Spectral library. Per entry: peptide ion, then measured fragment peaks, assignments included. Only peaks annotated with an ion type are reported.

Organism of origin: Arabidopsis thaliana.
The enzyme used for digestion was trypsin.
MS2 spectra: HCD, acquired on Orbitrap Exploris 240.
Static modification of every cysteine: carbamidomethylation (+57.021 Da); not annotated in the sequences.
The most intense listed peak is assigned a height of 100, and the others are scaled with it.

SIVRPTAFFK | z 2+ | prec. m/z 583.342
(120.081 100%) immonium F
(129.103 58%) y1-18
(130.087 28%) y1-17
(147.113 44%) y1
(173.129 22%) a2
(201.123 10%) b2
(277.154 16%) y2-17
(294.182 24%) y2
(710.386 6%) y6
(725.434 18%) b7
(844.509 18%) a8
(872.502 45%) b8
(965.559 5%) y8
(991.576 17%) a9
(1019.569 16%) b9
Probability correct: 0.99